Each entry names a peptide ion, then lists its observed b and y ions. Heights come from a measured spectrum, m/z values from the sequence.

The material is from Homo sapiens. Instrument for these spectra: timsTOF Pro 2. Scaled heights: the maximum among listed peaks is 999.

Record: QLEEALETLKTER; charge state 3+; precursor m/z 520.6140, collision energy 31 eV
876.479:999 y7|533.304:736 y4
747.436:603 y6|578.316:576 b10^2
716.388:556 y12^2|374.222:504 y6^2
405.209:453 y3|495.285:389 y8^2
530.803:367 y9^2|500.235:335 b4
595.325:332 y10^2|242.150:305 b2
646.388:280 y5|989.563:273 y8
571.272:229 b5|1189.642:209 y10
659.846:172 y11^2|1060.600:116 y9

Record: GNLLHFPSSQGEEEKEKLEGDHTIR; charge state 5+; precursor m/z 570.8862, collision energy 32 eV
526.310:999 y4|827.397:667 b15^2
792.405:508 y13^2|663.362:475 y11^2
414.204:399 y7^2|534.793:396 y9^2
827.401:386 y7|682.367:368 b6
856.926:350 y14^2|1036.498:342 y18^2
727.884:335 y12^2|1068.580:324 y9
885.437:317 y15^2|698.358:291 y6
389.251:286 y3|866.452:284 b8
288.203:281 y2|940.485:268 y8
470.746:261 y8^2|641.337:235 y5
1012.508:204 b18^2|1197.622:179 y10
949.466:166 y16^2|535.299:140 b5

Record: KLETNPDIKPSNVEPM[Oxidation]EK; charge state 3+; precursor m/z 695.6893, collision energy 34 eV
718.891:999 b13^2|669.357:981 b12^2
520.244:977 y4|523.745:888 y9^2
587.792:875 y10^2|911.483:781 b8
276.155:759 y2|1039.578:706 b9
568.819:701 b10^2|644.334:684 y11^2
857.919:675 y15^2|798.399:661 b7
978.983:608 y17^2|807.396:604 y14^2
750.374:595 y13^2|783.412:591 b14^2
1046.482:591 y9|922.441:546 y16^2
423.191:537 y3|472.277:480 b4
456.245:391 b8^2|649.286:333 y5
586.320:329 b5|862.398:315 y7
949.430:244 y8|1174.577:235 y10
748.355:213 y6

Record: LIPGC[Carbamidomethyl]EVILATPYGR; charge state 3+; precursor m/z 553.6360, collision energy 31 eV
492.257:999 y4|777.425:602 y7
670.323:510 b6|769.391:439 b7
890.509:351 y8|593.304:289 y5
664.341:201 y6

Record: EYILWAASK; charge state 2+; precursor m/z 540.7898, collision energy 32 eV
675.382:999 y6|847.435:695 b7
562.298:509 y5|293.113:495 b2
788.466:471 y7

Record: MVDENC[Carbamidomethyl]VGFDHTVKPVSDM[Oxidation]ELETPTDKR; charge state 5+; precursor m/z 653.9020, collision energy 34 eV
308.674:999 y5^2|846.432:928 y7
589.229:684 b5|719.330:673 y12^2
480.261:661 y8^2|303.214:633 y2
519.289:606 y4|817.391:543 y14^2
717.389:539 y6|616.341:476 y5
1089.469:405 b19^2|618.300:326 y10^2
881.438:326 y15^2|1088.558:263 y9
749.259:118 b6|959.516:114 y8

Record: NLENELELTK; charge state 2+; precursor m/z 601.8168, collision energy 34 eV
357.177:999 b3|1056.521:896 b9
603.371:858 y5|600.262:673 b5
975.499:619 y8|248.160:602 y2
713.346:602 b6|732.414:516 y6
846.457:472 y7|361.245:326 y3

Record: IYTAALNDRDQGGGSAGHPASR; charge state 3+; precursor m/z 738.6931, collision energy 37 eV
791.359:999 y16^2|1050.994:833 y21^2
676.824:820 y14^2|883.420:771 y18^2
430.241:752 y4|624.321:629 y6
969.462:579 y20^2|918.938:542 y19^2
941.446:80 b19^2|847.901:68 y17^2

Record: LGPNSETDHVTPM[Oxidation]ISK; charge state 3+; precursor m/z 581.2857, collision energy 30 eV
814.883:999 y15^2|637.308:614 y11^2
680.824:600 y12^2|591.317:598 y5
737.846:594 y13^2|525.746:565 b10^2
572.787:545 y10^2|234.145:513 y2
786.372:496 y14^2|754.856:493 b14^2
1360.641:486 y12|476.212:470 b9^2
791.433:424 y7|576.270:418 b11^2
692.365:415 y6|347.229:313 y3
469.241:297 b5|1395.621:284 b13
464.750:196 y8^2|928.492:196 y8
814.358:131 b8

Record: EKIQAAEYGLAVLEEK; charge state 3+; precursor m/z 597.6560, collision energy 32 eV
617.350:999 y5|688.388:773 y6
858.493:363 y8|801.472:333 y7
587.809:325 b11^2|990.489:306 b9
518.282:299 y4|258.145:283 b2
405.198:263 y3|401.239:238 y7^2
499.287:228 b4|570.325:228 b5
770.404:225 b7|641.362:209 b6
371.229:198 b3|1021.556:194 y9
1174.610:185 b11|1150.599:164 y10
1103.573:156 b10|1273.679:152 b12

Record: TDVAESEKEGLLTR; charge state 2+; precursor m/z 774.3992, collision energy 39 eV
502.335:999 y4|217.082:942 b2
516.230:804 b5|559.356:798 y5
1161.611:779 y10|1032.568:773 y9
389.251:691 y3|603.262:609 b6
1232.648:559 y11|316.150:553 b3
688.399:452 y6|945.536:452 y8
816.494:352 y7|989.442:251 b9

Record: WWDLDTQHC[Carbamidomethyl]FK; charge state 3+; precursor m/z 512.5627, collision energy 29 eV
591.271:999 y4|935.404:707 y7
582.261:672 y9^2|695.288:492 b10^2
468.206:471 y7^2|675.301:469 y10^2
524.748:401 y8^2|488.193:377 b3
1048.488:371 y8|294.181:354 y2
820.377:304 y6|454.212:280 y3
716.304:268 b5|1163.515:262 y9
719.329:82 y5

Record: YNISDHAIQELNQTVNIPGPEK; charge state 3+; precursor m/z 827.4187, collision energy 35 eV
527.282:999 y5|586.273:520 b10^2
642.815:486 b11^2|541.796:484 y10^2
754.409:405 y7|814.389:397 b14^2
640.366:387 y6|954.525:384 y9
763.865:358 b13^2|853.478:358 y8
430.230:352 y4|920.945:352 b16^2
1045.529:318 y19^2|1103.050:287 b20^2
944.500:284 y17^2|699.836:281 b12^2
1082.584:271 y10|730.315:216 b6
1284.622:184 b11|1042.495:155 b9
914.437:145 b8

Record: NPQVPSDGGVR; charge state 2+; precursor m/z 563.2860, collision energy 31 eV
687.342:999 y7|914.469:911 y9
439.230:741 b4|786.410:614 y8
388.230:521 y4|340.162:507 b3